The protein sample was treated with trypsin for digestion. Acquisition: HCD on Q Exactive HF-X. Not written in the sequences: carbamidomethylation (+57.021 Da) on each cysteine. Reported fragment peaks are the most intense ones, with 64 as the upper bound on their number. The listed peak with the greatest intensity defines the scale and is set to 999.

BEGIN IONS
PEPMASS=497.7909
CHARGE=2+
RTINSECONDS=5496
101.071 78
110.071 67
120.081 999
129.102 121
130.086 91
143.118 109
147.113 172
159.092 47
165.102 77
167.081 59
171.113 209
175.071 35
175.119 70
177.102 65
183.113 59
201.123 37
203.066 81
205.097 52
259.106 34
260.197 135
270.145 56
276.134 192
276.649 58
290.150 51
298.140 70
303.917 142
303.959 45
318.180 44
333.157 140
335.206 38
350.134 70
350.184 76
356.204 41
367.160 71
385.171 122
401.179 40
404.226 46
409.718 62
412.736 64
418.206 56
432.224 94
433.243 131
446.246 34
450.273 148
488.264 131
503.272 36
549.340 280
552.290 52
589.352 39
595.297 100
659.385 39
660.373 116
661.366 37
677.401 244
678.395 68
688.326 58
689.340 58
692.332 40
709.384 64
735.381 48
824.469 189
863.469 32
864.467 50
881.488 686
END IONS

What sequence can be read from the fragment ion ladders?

At charge 2+, a precursor m/z of 497.7909 gives a neutral mass of 993.567 Da.

For the y series, read from the C-terminus and start from water plus a proton (19.018):
y1 147.113: +128.095 = K
y2 260.197: +113.084 = L/I
y3 450.273: +190.076 = W(+3.99)
y4 549.340: +99.067 = V
y5 677.401: +128.061 = Q
y6 824.469: +147.068 = F
y7 881.488: +57.019 = G
What is left from the last y ion to MH+: 113.09 = L/I

Take a proton (1.007) as the start and read the b series from the N-terminus:
b2 171.113: +170.106 = perhaps A + V, or G + L/I (order unknown)
b3 318.180: +147.067 = F
b4 446.246: +128.066 = Q
b? 735.381: +289.135 = residues left unassigned
Delta (MH+ - H2O - last b): 241.18 = perhaps K + L/I (order unknown)

Peptide matched to the spectrum: LGFQVW(+3.99)LK, computed mass 993.565 Da. These steps cannot tell L from I.

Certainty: high
Fragment ions: 147.11 y1; 260.20 y2; 450.27 y3; 549.34 y4; 677.40 y5; 824.47 y6; 412.74 y6(2+); 881.49 y7; 171.11 b2; 318.18 b3; 446.25 b4; 735.38 b6; 129.10 y1-H2O; 130.09 y1-NH3; 433.24 y3-NH3; 660.37 y5-NH3; 404.23 y6-NH3(2+); 864.47 y7-NH3; 143.12 a2; 177.10 int(GF-CO); 205.10 int(GF); 276.13 int(FQ); 290.15 int(VW(+3.99)); 333.16 int(GFQ); 418.21 int(QVW(+3.99)); 432.22 int(GFQV); 101.07 imm Q; 120.08 imm F; 159.09 imm W